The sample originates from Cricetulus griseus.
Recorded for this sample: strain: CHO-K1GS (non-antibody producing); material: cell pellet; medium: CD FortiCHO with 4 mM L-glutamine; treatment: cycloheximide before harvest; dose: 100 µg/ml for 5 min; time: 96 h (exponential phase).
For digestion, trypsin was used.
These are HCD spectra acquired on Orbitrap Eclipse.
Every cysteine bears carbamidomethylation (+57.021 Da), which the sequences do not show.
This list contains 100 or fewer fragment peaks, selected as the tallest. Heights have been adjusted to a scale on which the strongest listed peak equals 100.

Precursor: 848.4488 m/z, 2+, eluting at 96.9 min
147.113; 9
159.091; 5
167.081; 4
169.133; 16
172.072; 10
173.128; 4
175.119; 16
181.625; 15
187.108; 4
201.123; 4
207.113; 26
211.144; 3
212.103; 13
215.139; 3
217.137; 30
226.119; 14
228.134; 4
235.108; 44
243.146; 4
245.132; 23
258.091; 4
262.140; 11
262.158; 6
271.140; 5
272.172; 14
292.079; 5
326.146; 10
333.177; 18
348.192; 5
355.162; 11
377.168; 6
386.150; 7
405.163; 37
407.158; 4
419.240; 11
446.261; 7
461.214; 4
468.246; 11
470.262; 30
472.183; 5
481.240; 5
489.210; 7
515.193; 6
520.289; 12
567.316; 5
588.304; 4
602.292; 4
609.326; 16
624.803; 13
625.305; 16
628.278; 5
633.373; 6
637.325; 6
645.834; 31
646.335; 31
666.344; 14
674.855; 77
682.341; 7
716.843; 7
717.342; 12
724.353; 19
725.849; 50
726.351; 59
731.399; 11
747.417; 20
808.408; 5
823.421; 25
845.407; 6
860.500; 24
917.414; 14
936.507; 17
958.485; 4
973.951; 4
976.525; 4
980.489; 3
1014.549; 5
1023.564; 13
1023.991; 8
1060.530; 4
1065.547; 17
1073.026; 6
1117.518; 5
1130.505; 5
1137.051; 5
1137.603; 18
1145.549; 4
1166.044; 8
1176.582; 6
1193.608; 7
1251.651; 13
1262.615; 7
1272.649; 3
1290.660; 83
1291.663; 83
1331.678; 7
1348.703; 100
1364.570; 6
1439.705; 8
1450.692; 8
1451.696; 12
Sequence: SFIPNNYLNLTFPR
Probability correct: 99%
Close rivals: none
Modifications: none
Precursor mass error: +3.0 ppm
Measured neutral mass: 1694.883 Da
Residues whose order the peaks leave open: S1-F2
Fragment matches: 1348.703 (y11), 674.855 (y11 2+), 235.108 (b2), 207.113 (a2), 860.500 (y7), 747.417 (y6), 1137.603 (y9), 175.119 (y1), 666.344 (y11-NH3 2+), 272.172 (y2), 1251.651 (y10), 1023.564 (y8), 520.289 (y4), 419.240 (y3), 731.399 (y12 2+), 326.146 (internal PNN), 489.210 (internal PNNY), 1331.678 (y11-NH3), 633.373 (y5), 348.192 (b3), 602.292 (internal PNNYL)
Looks chimeric with: LMCPQEIVDYIADK/2 at m/z 847.91, with 147.113 (y1), 245.132 (b2), 262.140 (y2), 333.177 (y3), 405.163 (b3), 446.261 (y4), 609.326 (y5), 724.353 (y6), 823.421 (y7), 936.507 (y8), 1065.547 (y9), 1193.608 (y10), 1290.660 (y11), 1450.692 (y12)